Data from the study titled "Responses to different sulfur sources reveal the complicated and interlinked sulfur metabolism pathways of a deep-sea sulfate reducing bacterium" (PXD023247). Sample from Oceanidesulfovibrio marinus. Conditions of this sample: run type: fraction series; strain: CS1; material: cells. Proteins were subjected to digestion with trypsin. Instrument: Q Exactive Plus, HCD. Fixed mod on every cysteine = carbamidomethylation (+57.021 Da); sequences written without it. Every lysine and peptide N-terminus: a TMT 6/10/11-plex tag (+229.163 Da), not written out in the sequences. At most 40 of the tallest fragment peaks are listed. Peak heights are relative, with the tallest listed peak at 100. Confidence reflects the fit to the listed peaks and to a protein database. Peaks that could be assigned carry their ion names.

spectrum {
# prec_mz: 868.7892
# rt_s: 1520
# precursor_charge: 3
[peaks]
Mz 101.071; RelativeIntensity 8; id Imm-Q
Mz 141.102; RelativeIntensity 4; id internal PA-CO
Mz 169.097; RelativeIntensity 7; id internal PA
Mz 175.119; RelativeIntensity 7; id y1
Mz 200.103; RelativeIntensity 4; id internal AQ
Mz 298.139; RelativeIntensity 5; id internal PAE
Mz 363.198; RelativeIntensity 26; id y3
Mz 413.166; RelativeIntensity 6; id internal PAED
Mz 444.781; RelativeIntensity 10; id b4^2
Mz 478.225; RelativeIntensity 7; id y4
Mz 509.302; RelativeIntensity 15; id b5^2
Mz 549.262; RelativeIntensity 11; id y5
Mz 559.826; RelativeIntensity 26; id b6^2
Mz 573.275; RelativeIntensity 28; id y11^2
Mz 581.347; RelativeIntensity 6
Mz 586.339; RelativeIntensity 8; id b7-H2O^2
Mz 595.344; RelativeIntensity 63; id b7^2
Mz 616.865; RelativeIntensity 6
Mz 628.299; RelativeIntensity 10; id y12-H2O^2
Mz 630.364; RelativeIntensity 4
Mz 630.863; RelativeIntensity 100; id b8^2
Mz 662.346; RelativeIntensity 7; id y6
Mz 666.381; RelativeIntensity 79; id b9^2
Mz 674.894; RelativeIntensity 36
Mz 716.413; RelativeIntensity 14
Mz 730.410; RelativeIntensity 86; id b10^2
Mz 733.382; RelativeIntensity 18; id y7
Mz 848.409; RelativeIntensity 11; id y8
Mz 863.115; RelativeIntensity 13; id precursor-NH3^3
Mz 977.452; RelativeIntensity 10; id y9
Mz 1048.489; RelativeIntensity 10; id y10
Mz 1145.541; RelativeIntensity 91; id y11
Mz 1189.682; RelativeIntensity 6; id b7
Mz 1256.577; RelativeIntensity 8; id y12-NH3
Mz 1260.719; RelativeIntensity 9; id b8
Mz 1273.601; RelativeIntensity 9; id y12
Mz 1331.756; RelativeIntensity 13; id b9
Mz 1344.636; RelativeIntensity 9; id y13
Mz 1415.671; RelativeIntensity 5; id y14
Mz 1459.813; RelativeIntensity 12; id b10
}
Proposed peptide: KTAEETAAAQPAEDALADSTR
ID confidence: 99%
Modifications: only the fixed ones; Monoisotopic mass: 2603.3444 Da; Precursor mass error: +0.5 ppm; Intensity explained: 92%; Bond coverage: 16 of 20; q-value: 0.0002; Neutral mass: 2603.346 Da; Order taken from the database: K1-E4, S19-T20